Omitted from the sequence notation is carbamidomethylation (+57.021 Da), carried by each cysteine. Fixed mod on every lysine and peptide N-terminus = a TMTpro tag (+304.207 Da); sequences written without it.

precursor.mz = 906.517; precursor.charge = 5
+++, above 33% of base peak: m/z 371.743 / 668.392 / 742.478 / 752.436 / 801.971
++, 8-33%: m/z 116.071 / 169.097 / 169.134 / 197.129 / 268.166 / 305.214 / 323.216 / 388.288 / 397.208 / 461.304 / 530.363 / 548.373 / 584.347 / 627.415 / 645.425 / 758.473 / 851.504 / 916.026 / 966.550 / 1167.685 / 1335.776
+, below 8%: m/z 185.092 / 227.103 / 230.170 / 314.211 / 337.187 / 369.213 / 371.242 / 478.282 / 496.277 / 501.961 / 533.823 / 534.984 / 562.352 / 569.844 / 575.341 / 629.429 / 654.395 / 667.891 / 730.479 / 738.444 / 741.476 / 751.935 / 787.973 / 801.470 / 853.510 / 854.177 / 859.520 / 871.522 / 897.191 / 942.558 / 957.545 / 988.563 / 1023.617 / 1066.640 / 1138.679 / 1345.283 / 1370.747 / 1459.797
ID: KEEATPAPAVVETPVKEPETTTTAPVAEPPKP (near certain, 99%)
Backbone bonds with an ion: 17 of 31
Observed mass: 4527.549 Da
Ion assignments:
- 742.478: y(4)
- 371.743: y(4)++
- 668.392: b(7)++
- 752.436: b(9)++
- 801.971: b(10)++
- 645.425: y(3)
- 268.166: int. PAV
- 584.347: b(5)++
- 169.134: int. PV-CO
- 197.129: int. PV
- 397.208: int. PVAE
- 851.504: b(11)++
- 916.026: b(12)++
- 548.373: y(2)
- 627.415: y(3)-H2O
- 758.473: int. PVKE
- 1167.685: b(5)
- 530.363: y(2)-H2O
- 966.550: b(13)++
- 323.216: y(3)++
- 116.071: y(1)
- 305.214: cleaved tag
- 1335.776: b(7)
- 169.097: int. PA
- 897.191: b(17)+++
- 853.510: y(5)-H2O
- 1138.679: y(8)
- 629.429: int. PVK
- 369.213: int. TAPV
- 871.522: y(5)
- 533.823: b(4)++
- 942.558: y(6)
- 575.341: b(5)-H2O++
- 957.545: b(13)-H2O++
- 337.187: int. PAPA
- 854.177: b(16)+++
- 562.352: int. KE
- 496.277: int. PAVVE
- 1066.640: b(4)
- 1345.283: b(17)++
- 730.479: int. TPVK
- 569.844: y(8)++
- 227.103: int. EP
- 1023.617: y(7)-H2O

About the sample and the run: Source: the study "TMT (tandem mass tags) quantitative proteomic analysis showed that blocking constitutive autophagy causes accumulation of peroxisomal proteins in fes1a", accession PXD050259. Organism of origin: Arabidopsis thaliana. The sample: material: seedlings; medium: MS solid medium. Digestion protease: trypsin. MS2 spectra: HCD, acquired on Q Exactive HF.